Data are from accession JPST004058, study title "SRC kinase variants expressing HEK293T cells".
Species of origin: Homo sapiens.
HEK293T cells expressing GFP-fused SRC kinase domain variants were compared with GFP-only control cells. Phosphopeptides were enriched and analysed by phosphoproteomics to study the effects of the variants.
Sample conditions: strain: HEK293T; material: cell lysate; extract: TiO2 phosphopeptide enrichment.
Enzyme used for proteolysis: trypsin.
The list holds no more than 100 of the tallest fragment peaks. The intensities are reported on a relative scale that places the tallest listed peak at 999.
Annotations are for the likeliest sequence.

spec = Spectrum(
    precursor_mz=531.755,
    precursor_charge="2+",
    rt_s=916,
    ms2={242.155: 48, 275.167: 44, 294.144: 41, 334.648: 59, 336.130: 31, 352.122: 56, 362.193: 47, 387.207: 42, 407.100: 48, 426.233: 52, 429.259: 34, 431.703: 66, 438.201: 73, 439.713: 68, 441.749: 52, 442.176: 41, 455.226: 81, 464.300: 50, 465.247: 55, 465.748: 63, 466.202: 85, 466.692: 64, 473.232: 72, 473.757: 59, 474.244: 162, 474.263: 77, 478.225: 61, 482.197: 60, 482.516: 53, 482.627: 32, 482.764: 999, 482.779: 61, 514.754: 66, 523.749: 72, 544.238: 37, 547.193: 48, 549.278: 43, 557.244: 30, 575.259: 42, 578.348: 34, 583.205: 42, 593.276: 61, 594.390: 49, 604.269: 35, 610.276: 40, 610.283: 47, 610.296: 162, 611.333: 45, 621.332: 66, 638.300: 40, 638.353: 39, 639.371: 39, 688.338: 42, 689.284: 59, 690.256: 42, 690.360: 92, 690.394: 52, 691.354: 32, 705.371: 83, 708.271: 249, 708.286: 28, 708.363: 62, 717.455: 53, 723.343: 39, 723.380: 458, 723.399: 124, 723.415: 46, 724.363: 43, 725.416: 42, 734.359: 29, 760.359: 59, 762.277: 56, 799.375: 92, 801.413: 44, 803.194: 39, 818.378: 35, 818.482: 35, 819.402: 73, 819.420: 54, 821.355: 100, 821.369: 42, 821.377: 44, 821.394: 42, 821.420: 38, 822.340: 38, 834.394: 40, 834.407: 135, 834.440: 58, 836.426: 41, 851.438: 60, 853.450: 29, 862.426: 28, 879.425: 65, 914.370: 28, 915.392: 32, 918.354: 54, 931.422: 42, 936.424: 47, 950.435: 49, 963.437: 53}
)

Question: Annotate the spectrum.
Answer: 242.155 b2; 275.167 y2; 362.193 y6-H3PO4 2+; 442.176 y3; 466.202 y7-H2O 2+; 466.692 y7-NH3 2+; 473.232 y4-H3PO4; 482.764 precursor-H3PO4 2+; 547.193 internal LHES[Phospho]; 610.296 y5-H3PO4; 621.332 b5; 690.256 y5-H2O; 690.360 b6-H3PO4; 708.271 y5; 723.380 y6-H3PO4; 821.355 y6; 851.438 y7-H3PO4; 931.422 y7-H2O

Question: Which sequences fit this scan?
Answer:
  LQLHES[Phospho]QK 0.99

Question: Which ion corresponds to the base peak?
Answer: At m/z 482.764: precursor-H3PO4 2+, corresponding to the whole peptide after loss of phosphoric acid.

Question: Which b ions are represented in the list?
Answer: b2 and b5.